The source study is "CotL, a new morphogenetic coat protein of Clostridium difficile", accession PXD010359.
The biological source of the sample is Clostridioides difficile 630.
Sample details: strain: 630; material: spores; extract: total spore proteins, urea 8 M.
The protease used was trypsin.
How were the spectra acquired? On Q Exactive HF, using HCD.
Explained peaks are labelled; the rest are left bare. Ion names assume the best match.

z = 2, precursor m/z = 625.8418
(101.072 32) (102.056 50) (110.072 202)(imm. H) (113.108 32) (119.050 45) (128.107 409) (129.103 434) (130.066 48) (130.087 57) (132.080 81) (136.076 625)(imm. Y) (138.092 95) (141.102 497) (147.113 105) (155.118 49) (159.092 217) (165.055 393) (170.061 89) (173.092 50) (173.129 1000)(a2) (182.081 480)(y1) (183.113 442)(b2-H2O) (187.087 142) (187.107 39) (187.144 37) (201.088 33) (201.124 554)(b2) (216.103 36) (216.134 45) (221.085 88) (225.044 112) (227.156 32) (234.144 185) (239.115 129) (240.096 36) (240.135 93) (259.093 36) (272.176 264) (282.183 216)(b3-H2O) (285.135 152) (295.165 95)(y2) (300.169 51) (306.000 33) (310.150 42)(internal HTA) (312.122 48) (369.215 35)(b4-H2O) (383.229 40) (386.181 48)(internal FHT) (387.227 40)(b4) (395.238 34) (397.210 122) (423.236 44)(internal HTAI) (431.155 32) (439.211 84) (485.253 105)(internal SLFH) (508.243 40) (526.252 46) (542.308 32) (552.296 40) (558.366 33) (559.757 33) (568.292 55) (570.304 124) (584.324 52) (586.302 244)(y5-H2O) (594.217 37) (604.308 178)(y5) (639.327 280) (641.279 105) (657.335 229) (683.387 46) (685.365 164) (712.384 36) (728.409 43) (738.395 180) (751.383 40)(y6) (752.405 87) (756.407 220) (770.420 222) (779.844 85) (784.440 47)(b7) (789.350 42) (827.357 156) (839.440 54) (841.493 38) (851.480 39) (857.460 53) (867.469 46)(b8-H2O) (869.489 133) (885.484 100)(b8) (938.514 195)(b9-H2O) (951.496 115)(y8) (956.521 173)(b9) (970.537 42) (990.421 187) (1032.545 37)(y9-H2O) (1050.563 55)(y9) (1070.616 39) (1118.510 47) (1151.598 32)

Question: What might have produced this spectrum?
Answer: VTVSLFHTAIY (99%)

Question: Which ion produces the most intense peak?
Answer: The peak at m/z 173.129 is assigned to a2, which represents the first 2 residues (VT), charge 1+, minus CO.

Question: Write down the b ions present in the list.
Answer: b2, b4, b7, b8 and b9.

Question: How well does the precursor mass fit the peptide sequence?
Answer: Against the calculated m/z of 625.8426, the error is -1.3 ppm.